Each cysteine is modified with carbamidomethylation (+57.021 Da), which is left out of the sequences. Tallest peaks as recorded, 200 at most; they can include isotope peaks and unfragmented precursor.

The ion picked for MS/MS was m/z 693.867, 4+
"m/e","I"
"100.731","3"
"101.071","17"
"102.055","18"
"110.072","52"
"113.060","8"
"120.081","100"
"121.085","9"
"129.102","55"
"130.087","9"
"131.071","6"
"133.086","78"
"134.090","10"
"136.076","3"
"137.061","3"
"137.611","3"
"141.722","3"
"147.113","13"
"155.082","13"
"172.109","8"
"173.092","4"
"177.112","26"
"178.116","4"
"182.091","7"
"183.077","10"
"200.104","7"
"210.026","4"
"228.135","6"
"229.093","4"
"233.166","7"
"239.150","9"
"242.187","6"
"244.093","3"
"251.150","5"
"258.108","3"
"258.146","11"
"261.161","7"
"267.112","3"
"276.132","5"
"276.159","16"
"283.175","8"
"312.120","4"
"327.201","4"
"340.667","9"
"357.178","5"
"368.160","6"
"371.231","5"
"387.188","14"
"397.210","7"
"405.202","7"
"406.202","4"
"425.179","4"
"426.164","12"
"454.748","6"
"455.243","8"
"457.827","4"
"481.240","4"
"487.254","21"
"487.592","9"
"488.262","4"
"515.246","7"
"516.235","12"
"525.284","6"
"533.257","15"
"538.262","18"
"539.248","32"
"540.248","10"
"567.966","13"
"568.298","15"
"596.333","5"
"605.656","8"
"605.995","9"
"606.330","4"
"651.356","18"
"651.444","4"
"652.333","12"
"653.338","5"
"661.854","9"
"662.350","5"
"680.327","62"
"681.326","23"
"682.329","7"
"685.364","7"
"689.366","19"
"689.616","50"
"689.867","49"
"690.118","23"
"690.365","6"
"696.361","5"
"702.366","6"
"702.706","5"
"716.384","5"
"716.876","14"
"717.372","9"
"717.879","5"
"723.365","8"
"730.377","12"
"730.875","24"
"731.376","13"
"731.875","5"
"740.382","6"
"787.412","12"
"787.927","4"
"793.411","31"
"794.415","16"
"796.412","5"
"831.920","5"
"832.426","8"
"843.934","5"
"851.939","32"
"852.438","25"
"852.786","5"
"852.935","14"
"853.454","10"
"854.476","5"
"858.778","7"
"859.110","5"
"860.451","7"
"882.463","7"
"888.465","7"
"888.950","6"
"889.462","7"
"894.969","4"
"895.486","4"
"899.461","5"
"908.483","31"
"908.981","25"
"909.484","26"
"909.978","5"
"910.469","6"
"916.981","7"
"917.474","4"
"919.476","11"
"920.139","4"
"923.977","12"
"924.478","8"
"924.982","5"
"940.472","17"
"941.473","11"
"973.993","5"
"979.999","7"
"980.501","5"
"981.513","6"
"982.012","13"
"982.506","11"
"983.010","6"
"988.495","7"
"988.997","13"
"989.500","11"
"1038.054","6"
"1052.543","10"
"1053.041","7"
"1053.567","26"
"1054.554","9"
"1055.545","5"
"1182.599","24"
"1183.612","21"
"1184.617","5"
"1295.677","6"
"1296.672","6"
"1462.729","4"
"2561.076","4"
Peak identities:
- y1, 147.113
- y2, 276.159
- y3, 405.202
- y4, 533.257
- y5, 680.327
- y5++, 340.667
- y6, 793.411
- y6++, 397.210
- y7, 940.472
- y8, 1053.567
- y9, 1182.599
- y10, 1295.677
- y11++, 716.876
- y13++, 831.920
- y14++, 888.465
- y15++, 923.977
- y16++, 988.495
- y17++, 1052.543
- b2, 200.104
- b15++, 860.451
- b16++, 916.981
- y1-H2O, 129.102
- y1-NH3, 130.087
- y2-H2O, 258.146
- y3-H2O, 387.188
- y4-H2O, 515.246
- y4-NH3, 516.235
- y16-NH3++, 979.999
- b2-H2O, 182.091
- b2-NH3, 183.077
- b3-NH3, 312.120
- b4-H2O, 425.179
- b4-NH3, 426.164
- b5-H2O, 538.262
- b5-NH3, 539.248
- b6-H2O, 651.356
- b6-NH3, 652.333
- b8-H2O, 908.483
- b8-H2O++, 454.748
- b8-NH3++, 455.243
- b12-H2O++, 661.854
- b13-H2O++, 730.377
- b13-NH3++, 730.875
- b14-NH3++, 787.412
- b15-NH3++, 851.939
- b17-H2O++, 981.513
- b17-NH3++, 982.012
- b18-H2O++, 1038.054
- a1, 101.071
- a2, 172.109
- precursor-H2O++++, 689.366
- precursor-NH3++++, 689.616
- internal NL, 228.135
- internal LF-CO, 233.166
- internal LK, 242.187
- internal EN, 244.093
- internal HI, 251.150
- internal QE, 258.108
- internal LF, 261.161
- internal ENL, 357.178
- internal TEH, 368.160
- internal LKE, 371.231
- internal ITEH, 481.240
- imm. E, 102.055
- imm. H, 110.072
- imm. F, 120.081
- imm. F isotope, 121.085
- b5-NH3 isotope, 540.248
- b6-NH3 isotope, 653.338
- b12-H2O++ isotope, 662.350
- y5 isotope, 681.326
- y5 2nd isotope, 682.329
- precursor-NH3++++ isotope, 689.867
- precursor-NH3++++ 2nd isotope, 690.118
- precursor-NH3++++ 3rd isotope, 690.365
- y11++ isotope, 717.372
- y11++ 2nd isotope, 717.879
- b13-NH3++ isotope, 731.376
- b13-NH3++ 2nd isotope, 731.875
- y6 isotope, 794.415
- y13++ isotope, 832.426
- b15-NH3++ isotope, 852.438
- b15-NH3++ 2nd isotope, 852.935
- b8-H2O isotope, 909.484
- y15++ isotope, 924.478
- y15++ 2nd isotope, 924.982
- y7 isotope, 941.473
- y16-NH3++ isotope, 980.501
- b17-NH3++ isotope, 982.506
- b17-NH3++ 2nd isotope, 983.010
- y16++ isotope, 988.997
- y16++ 2nd isotope, 989.500
- y17++ isotope, 1053.041
- y9 isotope, 1183.612
- y9 2nd isotope, 1184.617
- y10 isotope, 1296.672
Candidate sequences:
  QAENLLKEAITEHIELFLFQEEK	firm
Modified residues: none
Calculated mass: 2771.4382 Da
Share of listed intensity explained: 73%
Cleavages seen: 17 of 22
Residues the ladder does not order: Q1-A2, E3-L6, T11-E12

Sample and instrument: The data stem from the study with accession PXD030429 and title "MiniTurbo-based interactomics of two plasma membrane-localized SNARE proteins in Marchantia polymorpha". The biological material was derived from Marchantia polymorpha. Enzyme: trypsin. Run on Q Exactive, fragmented with HCD.